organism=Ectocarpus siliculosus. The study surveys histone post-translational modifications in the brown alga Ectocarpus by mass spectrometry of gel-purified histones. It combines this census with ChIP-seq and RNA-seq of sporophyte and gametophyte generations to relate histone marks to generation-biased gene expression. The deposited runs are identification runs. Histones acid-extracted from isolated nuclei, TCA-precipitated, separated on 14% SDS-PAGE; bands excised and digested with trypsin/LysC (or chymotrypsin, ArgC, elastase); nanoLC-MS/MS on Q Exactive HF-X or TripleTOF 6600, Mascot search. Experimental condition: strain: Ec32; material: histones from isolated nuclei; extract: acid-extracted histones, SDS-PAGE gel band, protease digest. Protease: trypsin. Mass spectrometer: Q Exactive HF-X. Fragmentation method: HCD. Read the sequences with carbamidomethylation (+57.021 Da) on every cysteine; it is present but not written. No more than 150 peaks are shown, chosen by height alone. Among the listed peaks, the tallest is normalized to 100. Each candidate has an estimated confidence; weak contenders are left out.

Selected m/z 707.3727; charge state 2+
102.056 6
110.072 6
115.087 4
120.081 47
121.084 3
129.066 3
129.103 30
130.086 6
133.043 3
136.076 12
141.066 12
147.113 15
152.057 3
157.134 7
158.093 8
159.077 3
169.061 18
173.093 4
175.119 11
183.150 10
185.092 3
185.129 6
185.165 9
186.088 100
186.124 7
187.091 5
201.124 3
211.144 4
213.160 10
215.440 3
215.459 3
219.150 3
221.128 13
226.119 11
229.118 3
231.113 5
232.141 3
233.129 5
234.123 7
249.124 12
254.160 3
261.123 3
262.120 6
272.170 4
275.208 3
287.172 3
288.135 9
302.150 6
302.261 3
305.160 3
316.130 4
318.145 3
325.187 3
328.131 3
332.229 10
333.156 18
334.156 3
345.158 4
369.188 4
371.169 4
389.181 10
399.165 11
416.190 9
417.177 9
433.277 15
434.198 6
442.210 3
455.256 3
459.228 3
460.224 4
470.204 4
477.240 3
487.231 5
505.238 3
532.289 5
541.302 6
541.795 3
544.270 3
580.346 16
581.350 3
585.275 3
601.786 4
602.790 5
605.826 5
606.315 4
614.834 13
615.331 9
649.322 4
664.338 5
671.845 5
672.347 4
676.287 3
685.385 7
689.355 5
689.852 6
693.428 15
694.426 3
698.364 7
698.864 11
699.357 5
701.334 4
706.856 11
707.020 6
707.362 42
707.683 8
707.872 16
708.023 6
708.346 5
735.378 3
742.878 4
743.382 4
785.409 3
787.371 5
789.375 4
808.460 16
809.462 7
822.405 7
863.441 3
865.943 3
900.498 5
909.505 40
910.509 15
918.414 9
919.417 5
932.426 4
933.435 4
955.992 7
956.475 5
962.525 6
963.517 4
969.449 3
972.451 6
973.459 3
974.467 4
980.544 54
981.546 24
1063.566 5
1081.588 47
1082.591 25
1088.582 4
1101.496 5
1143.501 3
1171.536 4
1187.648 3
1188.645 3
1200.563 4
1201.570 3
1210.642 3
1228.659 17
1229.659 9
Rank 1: ANFTATDIFTGKK
Chance of being right: 0.99
PTMs: none; Precursor error: +0.6 ppm; Share of listed intensity explained: 60%; Bonds covered: 11 of 12; Source protein: Translation initiation factor 5A C-terminal domain-containing protein (Esi_0000_0612, D8LBS0); Species: Ectocarpus siliculosus; Stretches of unproven order: A1-N2
Assignments: Imm-F 120.08, Imm-F+i 121.08, y(1)-H2O 129.10, y(1)-NH3 130.09, internal TG-H2O 141.07, y(1) 147.11, a(2) 158.09, internal TG 159.08, b(2)-NH3 169.06, internal TA 173.09, b(2) 186.09, internal GK 186.12, b(2)+i 187.09, internal DI-CO 201.12, internal FT-CO 221.13, internal DI 229.12, internal FT-H2O 231.11, internal NF-CO 234.12, internal FT 249.12, internal NF 262.12, y(2) 275.21, internal TGK 287.17, a(3) 305.16, b(3)-NH3 316.13, y(3) 332.23, b(3) 333.16, b(3)+i 334.16, b(4)-H2O 416.19, b(4)-NH3 417.18, y(4) 433.28, y(8)^2 455.26, b(5)-H2O 487.23, b(5) 505.24, y(10)-H2O^2 532.29, y(10)^2 541.30, y(5) 580.35, y(5)+i 581.35, y(11)-H2O^2 605.83, y(11)-NH3^2 606.32, y(11)^2 614.83, y(11)^2+i 615.33, y(6) 693.43, y(6)+i 694.43, precursor-H2O^2 698.36, precursor-NH3^2 698.86, y(7) 808.46, y(7)+i 809.46, y(8) 909.51, y(8)+i 910.51, y(9)-H2O 962.53, y(9) 980.54, y(9)+i 981.55, y(10) 1081.59, y(10)+i 1082.59, y(11)-H2O 1210.64, y(11) 1228.66, y(11)+i 1229.66